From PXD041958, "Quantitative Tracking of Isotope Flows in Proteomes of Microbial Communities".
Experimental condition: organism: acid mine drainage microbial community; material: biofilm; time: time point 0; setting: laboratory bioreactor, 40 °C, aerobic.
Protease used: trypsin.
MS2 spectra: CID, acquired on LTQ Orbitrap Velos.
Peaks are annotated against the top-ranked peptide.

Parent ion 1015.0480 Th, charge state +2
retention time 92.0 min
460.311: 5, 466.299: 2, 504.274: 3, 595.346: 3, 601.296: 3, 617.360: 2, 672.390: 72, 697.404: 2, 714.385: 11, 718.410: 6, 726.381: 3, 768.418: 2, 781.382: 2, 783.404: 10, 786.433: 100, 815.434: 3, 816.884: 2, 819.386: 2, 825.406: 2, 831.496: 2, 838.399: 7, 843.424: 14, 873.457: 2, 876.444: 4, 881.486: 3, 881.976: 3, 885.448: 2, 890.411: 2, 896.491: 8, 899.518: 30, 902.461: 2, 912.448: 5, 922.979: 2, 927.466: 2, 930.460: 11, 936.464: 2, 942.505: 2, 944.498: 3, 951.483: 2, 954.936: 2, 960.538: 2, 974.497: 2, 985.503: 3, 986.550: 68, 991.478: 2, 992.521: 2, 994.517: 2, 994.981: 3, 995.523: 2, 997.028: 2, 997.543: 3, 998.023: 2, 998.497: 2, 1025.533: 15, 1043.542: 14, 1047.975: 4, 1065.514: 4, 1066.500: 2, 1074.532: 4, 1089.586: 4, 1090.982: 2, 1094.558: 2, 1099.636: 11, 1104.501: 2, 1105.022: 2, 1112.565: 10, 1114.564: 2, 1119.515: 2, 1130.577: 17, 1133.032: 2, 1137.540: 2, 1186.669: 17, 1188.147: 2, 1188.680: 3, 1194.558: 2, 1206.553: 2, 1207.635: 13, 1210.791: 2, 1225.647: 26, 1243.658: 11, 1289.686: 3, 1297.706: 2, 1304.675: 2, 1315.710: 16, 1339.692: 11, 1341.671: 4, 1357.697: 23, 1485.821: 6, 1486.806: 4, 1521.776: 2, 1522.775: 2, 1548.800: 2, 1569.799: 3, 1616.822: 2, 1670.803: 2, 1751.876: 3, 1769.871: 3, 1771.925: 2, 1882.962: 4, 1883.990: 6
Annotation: 460.31 (y4); 672.39 (y6); 786.43 (y7); 899.52 (y8); 986.55 (y9); 1099.64 (y10); 1186.67 (y11); 1315.71 (y12); 1485.82 (y14); 873.46 (y16^2); 922.98 (y17^2); 601.30 (b6); 714.39 (b7); 843.42 (b8); 930.46 (b9); 1043.54 (b10); 1130.58 (b11); 1243.66 (b12); 1357.70 (b13); 1569.80 (b15); 1670.80 (b16); 1769.87 (b17); 1882.96 (b18); 768.42 (y7-18); 1297.71 (y12-18); 825.41 (b8-18); 912.45 (b9-18); 1025.53 (b10-18); 1112.57 (b11-18); 1225.65 (b12-18); 1339.69 (b13-18); 1751.88 (b17-18); 815.43 (a8); 902.46 (a9)
Top hit: ALVEMGIESISLNPDTVIK [firm, 99%]
PTMs: none
Elemental formula: C89H153N21O30S
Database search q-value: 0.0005
Order taken from the database: A1-L2, E4-M5, P14-D15